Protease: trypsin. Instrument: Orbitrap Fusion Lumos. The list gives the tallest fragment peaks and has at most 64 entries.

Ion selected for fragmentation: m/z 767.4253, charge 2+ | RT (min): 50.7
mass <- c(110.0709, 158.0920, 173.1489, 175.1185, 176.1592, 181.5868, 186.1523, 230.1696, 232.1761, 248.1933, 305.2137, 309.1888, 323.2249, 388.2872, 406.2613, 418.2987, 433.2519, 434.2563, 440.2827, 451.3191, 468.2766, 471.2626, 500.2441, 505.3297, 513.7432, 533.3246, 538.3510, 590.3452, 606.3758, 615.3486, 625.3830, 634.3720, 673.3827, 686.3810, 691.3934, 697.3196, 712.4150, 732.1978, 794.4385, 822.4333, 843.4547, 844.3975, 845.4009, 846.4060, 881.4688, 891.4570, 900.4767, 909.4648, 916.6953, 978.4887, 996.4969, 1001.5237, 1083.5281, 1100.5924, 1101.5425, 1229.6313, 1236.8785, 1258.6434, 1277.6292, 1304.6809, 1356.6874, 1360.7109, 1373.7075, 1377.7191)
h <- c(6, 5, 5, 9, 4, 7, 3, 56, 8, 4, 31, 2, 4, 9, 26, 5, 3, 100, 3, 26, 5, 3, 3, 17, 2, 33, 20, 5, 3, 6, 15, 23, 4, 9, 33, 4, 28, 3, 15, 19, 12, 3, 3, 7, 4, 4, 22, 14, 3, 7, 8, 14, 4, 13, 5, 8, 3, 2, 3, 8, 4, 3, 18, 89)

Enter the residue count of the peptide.
Residue count: 9.

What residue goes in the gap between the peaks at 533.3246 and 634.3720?
The gap amounts to 101.0474; the matching residue is threonine (T) at residue mass 101.0477.

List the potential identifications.
(tmtpro)-EVTGMSSSK(tmtpro)
Conf.: 99%
Runners-up: -

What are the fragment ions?
305.2137 (intact tag), 406.2613 (a(1)), 434.2563 (b(1)), 451.3191 (y(1)), 505.3297 (a(2)), 533.3246 (b(2)), 538.3510 (y(2)), 606.3758 (a(3)), 625.3830 (y(3)), 634.3720 (b(3)), 673.3827 (b(4)-18), 691.3934 (b(4)), 712.4150 (y(4)), 794.4385 (a(5)), 822.4333 (b(5)), 843.4547 (y(5)), 881.4688 (a(6)), 891.4570 (b(6)-18), 900.4767 (y(6)), 909.4648 (b(6)), 978.4887 (b(7)-18), 996.4969 (b(7)), 1001.5237 (y(7)), 1083.5281 (b(8)), 1100.5924 (y(8))

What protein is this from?
Translation initiation factor eIF2B subunit delta (Eif2b4, Q61749), residues 284 to 292.

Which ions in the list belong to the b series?
b1, b2, b3, b4, b5, b6, b7 and b8.

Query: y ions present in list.
y1, y2, y3, y4, y5, y6, y7 and y8.

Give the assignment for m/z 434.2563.
m/z 434.2563 is b(1): the first residue (E), charge 1+.